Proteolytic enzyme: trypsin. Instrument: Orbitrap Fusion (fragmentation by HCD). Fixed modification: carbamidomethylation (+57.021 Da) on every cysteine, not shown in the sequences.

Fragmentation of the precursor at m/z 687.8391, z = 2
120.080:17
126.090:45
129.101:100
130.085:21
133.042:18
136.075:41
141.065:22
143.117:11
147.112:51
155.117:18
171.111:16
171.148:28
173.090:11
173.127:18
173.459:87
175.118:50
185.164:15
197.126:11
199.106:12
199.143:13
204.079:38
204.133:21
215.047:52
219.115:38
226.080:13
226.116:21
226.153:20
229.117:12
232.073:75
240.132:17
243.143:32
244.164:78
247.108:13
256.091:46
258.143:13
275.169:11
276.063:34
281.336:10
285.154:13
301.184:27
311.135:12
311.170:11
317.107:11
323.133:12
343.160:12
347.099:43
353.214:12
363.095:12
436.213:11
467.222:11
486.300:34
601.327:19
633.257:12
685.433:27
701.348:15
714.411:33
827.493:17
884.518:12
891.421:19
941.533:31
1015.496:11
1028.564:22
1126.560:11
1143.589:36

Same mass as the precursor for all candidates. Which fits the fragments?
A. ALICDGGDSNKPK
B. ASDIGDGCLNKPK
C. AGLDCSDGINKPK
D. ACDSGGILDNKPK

Choose D, ACDSGGILDNKPK.

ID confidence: 0.99
Ions assigned: 147.112 is y1 | 244.164 is y2 | 486.300 is y4 | 601.327 is y5 | 714.411 is y6 | 827.493 is y7 | 884.518 is y8 | 941.533 is y9 | 1028.564 is y10 | 1143.589 is y11 | 232.073 is b2 | 347.099 is b3 | 129.101 is y1-H2O | 130.085 is y1-NH3 | 226.153 is y2-H2O | 1126.560 is y11-NH3 | 204.079 is a2 | 317.107 is int DSGG | 343.160 is int LDN | 363.095 is int CDS | 133.042 is imm(C(cam))